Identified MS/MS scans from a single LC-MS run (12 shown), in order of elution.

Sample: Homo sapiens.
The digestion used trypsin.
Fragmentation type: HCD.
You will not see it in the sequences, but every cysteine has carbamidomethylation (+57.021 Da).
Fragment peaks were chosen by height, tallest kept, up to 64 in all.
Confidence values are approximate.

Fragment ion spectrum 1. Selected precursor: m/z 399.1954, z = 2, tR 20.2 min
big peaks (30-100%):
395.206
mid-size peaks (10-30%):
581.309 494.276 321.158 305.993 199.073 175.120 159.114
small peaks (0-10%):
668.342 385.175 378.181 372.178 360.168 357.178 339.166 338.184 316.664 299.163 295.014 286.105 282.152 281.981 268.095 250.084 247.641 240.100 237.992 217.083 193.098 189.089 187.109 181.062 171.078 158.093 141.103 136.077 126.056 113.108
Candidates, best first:
* ESSVGYR (prob. 99%)
Mass error: +5.9 ppm
Bond coverage: 6 of 6
Precursor neutral mass: 796.376 Da
Marked peaks: 136.077 [imm Y], 158.093 [y1-NH3], 159.114 [int(SV-CO)], 175.120 [y1], 187.109 [int(SV)], 189.089 [a2], 199.073 [b2-H2O], 217.083 [b2], 247.641 [y4(2+)], 282.152 [y5-H2O(2+)], 286.105 [b3-H2O], 321.158 [y2-NH3], 338.184 [y2], 378.181 [y3-NH3], 385.175 [b4-H2O], 395.206 [y3], 494.276 [y4], 581.309 [y5], 668.342 [y6]

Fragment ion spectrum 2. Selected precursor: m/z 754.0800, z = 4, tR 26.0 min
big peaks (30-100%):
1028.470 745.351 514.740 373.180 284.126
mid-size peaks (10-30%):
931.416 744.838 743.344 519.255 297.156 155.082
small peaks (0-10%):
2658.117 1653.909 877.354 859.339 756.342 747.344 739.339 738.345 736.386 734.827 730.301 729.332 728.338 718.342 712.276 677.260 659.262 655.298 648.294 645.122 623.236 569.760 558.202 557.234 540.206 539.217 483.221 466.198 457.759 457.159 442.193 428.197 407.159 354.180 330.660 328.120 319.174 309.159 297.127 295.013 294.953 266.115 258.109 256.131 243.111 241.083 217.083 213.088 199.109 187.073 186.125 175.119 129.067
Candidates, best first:
* EQ(deam)SETTAEGGQGQAQEGPAQPGEPEAEGSR (prob. 90%)
Mass error: +3.1 ppm
Bond coverage: 9 of 29
Precursor neutral mass: 3012.291 Da
Marked peaks: 155.082 [int(GP)], 175.119 [y1], 187.073 [int(EG)], 217.083 [int(Q(deam)S)], 241.083 [b2-H2O], 243.111 [int(GGQ)], 258.109 [int(QE)], 266.115 [int(EGP-H2O)], 284.126 [int(EGP)], 297.156 [int(PAQ)], 319.174 [y3], 328.120 [b3-H2O], 354.180 [int(GPAQ)], 373.180 [y7(2+)], 457.159 [b4-H2O], 514.740 [y10(2+)], 519.255 [y5], 558.202 [b5-H2O], 569.760 [y11-H2O(2+)], 648.294 [y6], 659.262 [b6-H2O], 677.260 [b6], 728.338 [y7-NH3], 730.301 [b7-H2O], 745.351 [y7], 747.344 [y15-NH3(2+)], 859.339 [b8-H2O], 877.354 [b8], 931.416 [y9], 1028.470 [y10]

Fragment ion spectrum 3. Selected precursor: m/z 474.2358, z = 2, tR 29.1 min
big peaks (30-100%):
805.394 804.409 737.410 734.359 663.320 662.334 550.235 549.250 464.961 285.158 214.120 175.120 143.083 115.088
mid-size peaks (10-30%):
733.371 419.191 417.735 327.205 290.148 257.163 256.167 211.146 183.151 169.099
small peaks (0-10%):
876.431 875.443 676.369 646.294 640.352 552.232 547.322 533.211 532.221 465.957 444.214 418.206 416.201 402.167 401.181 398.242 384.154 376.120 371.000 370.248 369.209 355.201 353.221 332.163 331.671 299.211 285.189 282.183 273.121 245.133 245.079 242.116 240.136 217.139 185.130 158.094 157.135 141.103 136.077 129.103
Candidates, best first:
* AAAALMQ(deam)DR (prob. 99%)
Mass error: +3.0 ppm
Bond coverage: 8 of 8
Precursor neutral mass: 946.457 Da
Marked peaks: 115.088 [a2], 143.083 [b2], 157.135 [int(AL-CO)], 158.094 [y1-NH3], 175.120 [y1], 185.130 [int(AL)], 214.120 [b3], 217.139 [int(LM-CO)], 245.079 [int(Q(deam)D)], 245.133 [int(LM)], 256.167 [int(AAL)], 257.163 [a4], 273.121 [y2-NH3], 285.158 [b4], 290.148 [y2], 327.205 [int(AAAL)], 332.163 [y5(2+)], 370.248 [a5], 376.120 [int(MQ(deam)D)], 398.242 [b5], 401.181 [y3-H2O], 402.167 [y3-NH3], 419.191 [y3], 532.221 [y4-H2O], 533.211 [y4-NH3], 550.235 [y4], 646.294 [y5-NH3], 663.320 [y5], 734.359 [y6], 805.394 [y7], 876.431 [y8]

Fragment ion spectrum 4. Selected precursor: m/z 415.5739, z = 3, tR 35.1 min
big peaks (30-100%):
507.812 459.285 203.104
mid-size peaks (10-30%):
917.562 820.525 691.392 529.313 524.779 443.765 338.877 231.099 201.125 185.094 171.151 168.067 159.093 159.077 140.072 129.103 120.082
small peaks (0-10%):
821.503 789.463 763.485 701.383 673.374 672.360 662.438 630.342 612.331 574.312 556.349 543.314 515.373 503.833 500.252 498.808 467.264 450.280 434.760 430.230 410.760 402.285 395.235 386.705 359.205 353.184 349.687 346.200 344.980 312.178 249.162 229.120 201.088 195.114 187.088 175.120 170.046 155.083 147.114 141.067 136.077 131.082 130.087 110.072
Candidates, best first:
* TEPPGTFLVRK (prob. 99%)
Mass error: +5.9 ppm
Bond coverage: 8 of 10
Precursor neutral mass: 1243.700 Da
Marked peaks: 120.082 [imm F], 129.103 [y1-H2O], 130.087 [y1-NH3], 131.082 [int(GT-CO)], 141.067 [int(GT-H2O)], 147.114 [y1], 155.083 [int(PG)], 159.077 [int(GT)], 195.114 [int(PP)], 203.104 [a2], 231.099 [b2], 338.877 [y9(3+)], 353.184 [int(PPGT)], 402.285 [y3], 410.760 [y7(2+)], 450.280 [y8-H2O(2+)], 459.285 [y8(2+)], 498.808 [y9-H2O(2+)], 500.252 [int(PPGTF)], 507.812 [y9(2+)], 515.373 [y4], 662.438 [y5], 763.485 [y6], 917.562 [y8]

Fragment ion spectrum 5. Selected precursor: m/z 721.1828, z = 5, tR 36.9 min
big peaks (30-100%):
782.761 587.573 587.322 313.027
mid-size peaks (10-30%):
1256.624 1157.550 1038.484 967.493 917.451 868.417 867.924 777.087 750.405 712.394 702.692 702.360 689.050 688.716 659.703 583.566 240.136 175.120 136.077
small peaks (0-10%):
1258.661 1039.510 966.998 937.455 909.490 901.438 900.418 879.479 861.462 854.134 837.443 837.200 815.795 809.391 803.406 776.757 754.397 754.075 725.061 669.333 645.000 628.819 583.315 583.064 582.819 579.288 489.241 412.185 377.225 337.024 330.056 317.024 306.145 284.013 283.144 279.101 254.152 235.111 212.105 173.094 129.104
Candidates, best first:
* EKPAQDPLYDVPNASGGQAGGPQRPGRVVSLRER (prob. 90%)
Mass error: +7.4 ppm
Bond coverage: 10 of 33
Precursor neutral mass: 3600.878 Da
Marked peaks: 136.077 [imm Y], 175.120 [y1], 212.105 [int(GGP)], 240.136 [b2-H2O], 283.144 [int(PNA)], 412.185 [int(PAQD)], 489.241 [int(DPLY)], 579.288 [b10(2+)], 628.819 [b11(2+)], 659.703 [y19(3+)], 669.333 [b6], 688.716 [y20(3+)], 689.050 [y20(3+)+i], 712.394 [y21(3+)], 750.405 [y22(3+)], 782.761 [y23(3+)], 815.795 [y24(3+)], 854.134 [y25(3+)], 861.462 [b8-H2O], 879.479 [b8], 1157.550 [b10], 1256.624 [b11]

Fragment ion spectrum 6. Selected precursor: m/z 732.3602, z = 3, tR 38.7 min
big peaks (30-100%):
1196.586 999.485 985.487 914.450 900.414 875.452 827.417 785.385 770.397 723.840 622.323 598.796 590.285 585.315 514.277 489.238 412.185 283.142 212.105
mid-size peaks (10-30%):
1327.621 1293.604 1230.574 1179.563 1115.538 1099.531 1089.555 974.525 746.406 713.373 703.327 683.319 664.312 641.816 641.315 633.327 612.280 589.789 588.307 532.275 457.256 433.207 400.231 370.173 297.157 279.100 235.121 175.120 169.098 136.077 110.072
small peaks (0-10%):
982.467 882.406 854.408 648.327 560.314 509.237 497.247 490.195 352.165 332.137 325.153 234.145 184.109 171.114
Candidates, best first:
* PAQDPLYDVPNASGGQAGGPQR (prob. 99%)
Mass error: +8.4 ppm
Bond coverage: 19 of 21
Precursor neutral mass: 2194.059 Da
Marked peaks: 136.077 [imm Y], 169.098 [b2], 175.120 [y1], 184.109 [int(PN-CO)], 212.105 [int(PN)], 279.100 [int(YD)], 283.142 [int(PNA)], 297.157 [b3], 370.173 [int(PNAS)], 400.231 [y3], 412.185 [b4], 457.256 [y4], 489.238 [int(DPLY)], 497.247 [y5-NH3], 509.237 [b5], 514.277 [y5], 585.315 [y6], 588.307 [int(PLYDV)], 589.789 [y13-H2O(2+)], 590.285 [y13-NH3(2+)], 598.796 [y13(2+)], 622.323 [b6], 648.327 [y14(2+)], 713.373 [y7], 770.397 [y8], 785.385 [b7], 827.417 [y9], 882.406 [b8-H2O], 900.414 [b8], 914.450 [y10], 985.487 [y11], 999.485 [b9], 1099.531 [y12], 1179.563 [y13-NH3], 1196.586 [y13]

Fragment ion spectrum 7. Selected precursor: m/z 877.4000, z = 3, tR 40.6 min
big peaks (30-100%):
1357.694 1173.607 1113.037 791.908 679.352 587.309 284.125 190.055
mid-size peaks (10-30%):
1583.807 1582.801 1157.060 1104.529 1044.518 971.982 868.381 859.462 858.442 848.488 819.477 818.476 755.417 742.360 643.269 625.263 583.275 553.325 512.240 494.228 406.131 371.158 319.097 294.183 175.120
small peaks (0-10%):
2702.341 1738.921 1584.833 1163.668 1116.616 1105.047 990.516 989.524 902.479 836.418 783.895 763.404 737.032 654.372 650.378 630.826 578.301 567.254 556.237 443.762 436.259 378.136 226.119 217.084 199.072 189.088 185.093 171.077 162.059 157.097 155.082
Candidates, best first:
* (ac)-M(ox)ESPGESGAGSPGAPSPSSFTTGHLAR (prob. 99%)
Mass error: +2.5 ppm
Bond coverage: 12 of 26
Precursor neutral mass: 2629.178 Da
Marked peaks: 155.082 [int(PG)], 157.097 [int(SP-CO)], 162.059 [a1], 175.120 [y1], 185.093 [int(SP)], 189.088 [int(ES-CO)], 190.055 [b1], 199.072 [int(ES-H2O)], 217.084 [int(ES)], 226.119 [int(PGA)], 284.125 [int(PGE)], 319.097 [b2], 371.158 [int(ESPG)], 378.136 [a3], 406.131 [b3], 553.325 [y5], 578.301 [y11-H2O(2+)], 587.309 [y11(2+)], 630.826 [y12(2+)], 654.372 [y6], 679.352 [y13(2+)], 742.360 [y24(3+)], 755.417 [y7], 791.908 [y16(2+)], 989.524 [y9], 1104.529 [y24-NH3(2+)], 1113.037 [y24(2+)], 1173.607 [y11], 1357.694 [y13], 1582.801 [y16], 1583.807 [y16+i]

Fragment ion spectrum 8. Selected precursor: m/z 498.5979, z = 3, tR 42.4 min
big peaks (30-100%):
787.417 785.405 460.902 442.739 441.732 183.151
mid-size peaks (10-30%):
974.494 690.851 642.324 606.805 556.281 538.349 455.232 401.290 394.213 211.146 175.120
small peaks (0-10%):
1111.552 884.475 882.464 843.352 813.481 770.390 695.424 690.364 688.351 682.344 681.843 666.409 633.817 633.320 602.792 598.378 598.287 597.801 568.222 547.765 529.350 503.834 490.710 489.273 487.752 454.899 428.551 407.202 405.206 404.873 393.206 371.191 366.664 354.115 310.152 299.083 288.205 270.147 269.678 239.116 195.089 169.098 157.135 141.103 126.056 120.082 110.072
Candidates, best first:
* LPATHCFQ(deam)HLLR (prob. 99%)
Mass error: +7.3 ppm
Bond coverage: 9 of 11
Precursor neutral mass: 1492.772 Da
Marked peaks: 110.072 [imm H], 120.082 [imm F], 175.120 [y1], 183.151 [a2], 211.146 [b2], 269.678 [y4(2+)], 270.147 [int(PAT)], 288.205 [y2], 310.152 [int(ATH)], 401.290 [y3], 404.873 [y9(3+)], 405.206 [y9(3+)+i], 428.551 [y10(3+)], 460.902 [y11(3+)], 487.752 [y7(2+)], 538.349 [y4], 547.765 [y8-NH3(2+)], 556.281 [y8(2+)], 597.801 [y9-H2O(2+)], 598.287 [y9-NH3(2+)], 606.805 [y9(2+)], 633.320 [y10-H2O(2+)], 633.817 [y10-H2O(2+)+i], 642.324 [y10(2+)], 681.843 [y11-H2O(2+)], 682.344 [y11-H2O(2+)+i], 690.851 [y11(2+)], 974.494 [y7], 1111.552 [y8]

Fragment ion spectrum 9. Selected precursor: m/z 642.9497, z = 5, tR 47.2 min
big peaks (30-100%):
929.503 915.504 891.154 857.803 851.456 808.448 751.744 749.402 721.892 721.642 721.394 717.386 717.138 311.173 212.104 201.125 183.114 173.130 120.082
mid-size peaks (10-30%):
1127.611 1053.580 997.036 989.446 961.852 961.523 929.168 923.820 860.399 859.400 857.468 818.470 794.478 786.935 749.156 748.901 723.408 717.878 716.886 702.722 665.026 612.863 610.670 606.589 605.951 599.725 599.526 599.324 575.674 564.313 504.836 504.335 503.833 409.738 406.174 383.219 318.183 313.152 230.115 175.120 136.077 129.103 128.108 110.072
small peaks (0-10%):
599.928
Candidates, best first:
* VTQPNTFGLFLYKEQGYHRLPPGALAHR (prob. 99%)
Mass error: +7.3 ppm
Bond coverage: 16 of 27
Precursor neutral mass: 3209.712 Da
Marked peaks: 110.072 [imm H], 120.082 [imm F], 136.077 [imm Y], 173.130 [a2], 175.120 [y1], 183.114 [b2-H2O], 201.125 [b2], 212.104 [int(PN)], 230.115 [int(TQ)], 311.173 [b3-H2O], 313.152 [int(PNT)], 318.183 [int(FGL)], 383.219 [y3], 409.738 [y8(2+)], 610.670 [y16(3+)], 612.863 [y11(2+)], 665.026 [y17(3+)], 702.722 [y18(3+)], 751.744 [y19(3+)], 786.935 [y14(2+)], 808.448 [y21(3+)], 818.470 [y8], 851.456 [y15(2+)], 857.468 [y22(3+)], 857.803 [y22(3+)+i], 891.154 [y23(3+)], 915.504 [y16(2+)], 929.168 [y24(3+)], 929.503 [y24(3+)+i], 961.523 [y25(3+)], 961.852 [y25(3+)+i], 997.036 [y17(2+)], 1053.580 [y18(2+)]

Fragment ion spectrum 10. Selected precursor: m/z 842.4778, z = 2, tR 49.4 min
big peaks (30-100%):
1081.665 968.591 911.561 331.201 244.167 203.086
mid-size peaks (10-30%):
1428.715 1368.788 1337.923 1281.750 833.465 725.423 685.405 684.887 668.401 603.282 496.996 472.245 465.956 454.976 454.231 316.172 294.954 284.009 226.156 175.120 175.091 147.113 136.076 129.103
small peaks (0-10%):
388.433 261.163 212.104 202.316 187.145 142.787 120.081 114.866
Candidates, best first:
* AMLSAELGPEKLLSPK (prob. 99%)
Mass error: +7.9 ppm
Bond coverage: 9 of 15
Precursor neutral mass: 1682.941 Da
Marked peaks: 129.103 [y1-H2O], 147.113 [y1], 175.091 [a2], 203.086 [b2], 226.156 [y2-H2O], 244.167 [y2], 316.172 [b3], 331.201 [y3], 603.282 [b6], 668.401 [int(PEKLLS)], 684.887 [y13(2+)], 833.465 [precursor-H2O(2+)], 911.561 [y8], 968.591 [y9], 1081.665 [y10], 1281.750 [y12], 1368.788 [y13]

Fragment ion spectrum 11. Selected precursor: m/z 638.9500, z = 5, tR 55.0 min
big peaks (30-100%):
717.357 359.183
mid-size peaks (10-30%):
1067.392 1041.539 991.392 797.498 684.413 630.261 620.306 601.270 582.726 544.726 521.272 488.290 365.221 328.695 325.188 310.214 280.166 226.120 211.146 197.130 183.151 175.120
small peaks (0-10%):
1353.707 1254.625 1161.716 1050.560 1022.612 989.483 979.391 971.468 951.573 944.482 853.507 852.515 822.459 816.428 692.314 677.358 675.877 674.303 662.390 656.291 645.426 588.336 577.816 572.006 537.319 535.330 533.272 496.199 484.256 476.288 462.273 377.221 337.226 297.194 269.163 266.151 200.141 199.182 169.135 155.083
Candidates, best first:
* VSTETSSPLSPPAVPPPPVPVLPGAVPSQTER (prob. 90%)
Mass error: +6.7 ppm
Bond coverage: 14 of 31
Precursor neutral mass: 3189.714 Da
Marked peaks: 175.120 [y1], 226.120 [int(PGA)], 266.151 [int(PPA)], 310.214 [int(PVL)], 325.188 [int(PGAV)], 359.183 [y6(2+)], 365.221 [int(PPAV)], 462.273 [int(PPAVP)], 488.290 [int(PPPPV)], 521.272 [y10(2+)], 533.272 [y4], 535.330 [int(PVLPGA)], 577.816 [y11(2+)], 620.306 [y5], 674.303 [b7-H2O], 675.877 [y13(2+)], 692.314 [b7], 717.357 [y6], 816.428 [y7], 822.459 [y16(2+)], 944.482 [y9], 971.468 [b10-H2O], 989.483 [b10], 1041.539 [y10], 1254.625 [b13], 1353.707 [b14]

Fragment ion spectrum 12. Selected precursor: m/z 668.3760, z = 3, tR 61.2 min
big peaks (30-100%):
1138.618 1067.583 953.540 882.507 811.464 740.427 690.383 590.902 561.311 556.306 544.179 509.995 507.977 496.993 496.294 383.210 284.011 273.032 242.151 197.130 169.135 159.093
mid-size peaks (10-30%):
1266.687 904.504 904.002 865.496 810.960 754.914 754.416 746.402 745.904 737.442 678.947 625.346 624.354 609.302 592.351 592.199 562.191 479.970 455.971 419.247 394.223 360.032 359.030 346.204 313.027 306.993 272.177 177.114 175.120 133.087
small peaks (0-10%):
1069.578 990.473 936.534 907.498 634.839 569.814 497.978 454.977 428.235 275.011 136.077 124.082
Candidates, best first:
* PVWLQLQANAAAALHMLR (prob. 99%)
Mass error: +6.3 ppm
Bond coverage: 14 of 17
Precursor neutral mass: 2002.106 Da
Marked peaks: 159.093 [imm W], 169.135 [a2], 175.120 [y1], 197.130 [b2], 242.151 [int(LQ)], 383.210 [b3], 419.247 [y3], 428.235 [int(WLQ)], 496.294 [b4], 556.306 [y4], 569.814 [y11(2+)], 624.354 [b5], 690.383 [y13(2+)], 737.442 [b6], 740.427 [y6], 745.904 [y14-NH3(2+)], 746.402 [y14-NH3(2+)+i], 754.416 [y14(2+)], 754.914 [y14(2+)+i], 810.960 [y15(2+)], 811.464 [y7], 865.496 [b7], 882.507 [y8], 904.002 [y16(2+)], 936.534 [b8], 953.540 [y9], 1067.583 [y10], 1138.618 [y11], 1266.687 [y12]